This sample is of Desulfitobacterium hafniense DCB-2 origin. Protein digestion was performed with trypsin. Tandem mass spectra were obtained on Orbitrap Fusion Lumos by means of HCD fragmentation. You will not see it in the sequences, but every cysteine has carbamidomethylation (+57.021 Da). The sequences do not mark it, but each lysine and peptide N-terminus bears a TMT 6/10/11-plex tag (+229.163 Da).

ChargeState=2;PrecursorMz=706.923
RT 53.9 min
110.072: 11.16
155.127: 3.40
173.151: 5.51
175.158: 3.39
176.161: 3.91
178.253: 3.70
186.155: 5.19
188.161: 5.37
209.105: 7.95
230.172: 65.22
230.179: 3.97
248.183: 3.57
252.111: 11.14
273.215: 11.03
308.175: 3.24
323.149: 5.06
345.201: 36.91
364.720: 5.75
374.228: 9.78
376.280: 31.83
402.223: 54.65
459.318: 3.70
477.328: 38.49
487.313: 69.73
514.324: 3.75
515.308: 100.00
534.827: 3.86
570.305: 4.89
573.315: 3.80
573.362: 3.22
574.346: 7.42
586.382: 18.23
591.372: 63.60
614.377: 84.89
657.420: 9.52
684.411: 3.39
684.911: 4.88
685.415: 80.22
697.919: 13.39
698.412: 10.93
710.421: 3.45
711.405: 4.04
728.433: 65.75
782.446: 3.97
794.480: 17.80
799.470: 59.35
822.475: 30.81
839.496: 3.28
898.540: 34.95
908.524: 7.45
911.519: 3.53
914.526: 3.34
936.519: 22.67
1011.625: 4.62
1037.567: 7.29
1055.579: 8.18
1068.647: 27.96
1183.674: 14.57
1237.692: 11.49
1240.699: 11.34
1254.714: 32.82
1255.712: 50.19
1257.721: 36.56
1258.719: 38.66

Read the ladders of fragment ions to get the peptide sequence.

The neutral mass of the precursor (m/z 706.923, 2+) is 1411.831 Da.

In the y series, reading runs from the C-terminus and begins at water plus a proton (19.018):
y1 376.280: +357.262 = K(+229.16)
y2 477.328: +101.048 = T
y3 591.372: +114.044 = N
y4 728.433: +137.061 = H
y5 799.470: +71.037 = A
y6 898.540: +99.070 = V
y7 1011.625: +113.085 = L/I
y8 1068.647: +57.022 = G
From the final y ion to the whole peptide (MH+): 344.19 = D with the terminal +229.16

From a start of one proton (1.007), the b ions read from the N-terminal end:
b1 345.201: +344.194 = D with the terminal +229.16
b2 402.223: +57.022 = G
b3 515.308: +113.085 = L/I
b4 614.377: +99.069 = V
b5 685.415: +71.038 = A
b6 822.475: +137.060 = H
b7 936.519: +114.044 = N
b8 1037.567: +101.048 = T
MH+ - H2O - last b ion: 357.26 = K(+229.16)

The match is the peptide DGIVAHNTK. Its calculated mass is 1411.819 Da. The masses do not tell L from I, so that choice is not read from the ladders.

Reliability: 0.99
Peak identities: 110.072 = imm(H), 209.105 = int AH, 230.172 = tag ion, 252.111 = int HN, 308.175 = int VAH, 323.149 = int AHN, 345.201 = b1, 364.720 = y4++, 374.228 = a2, 376.280 = y1, 402.223 = b2, 459.318 = y2-H2O, 477.328 = y2, 487.313 = a3, 515.308 = b3, 534.827 = y8++, 573.362 = y3-H2O, 574.346 = y3-NH3, 586.382 = a4, 591.372 = y3, 614.377 = b4, 657.420 = a5, 685.415 = b5, 697.919 = precursor-H2O++, 698.412 = precursor-NH3++, 710.421 = y4-H2O, 711.405 = y4-NH3, 728.433 = y4, 782.446 = y5-NH3, 794.480 = a6, 799.470 = y5, 822.475 = b6, 898.540 = y6, 908.524 = a7, 936.519 = b7, 1011.625 = y7, 1037.567 = b8, 1068.647 = y8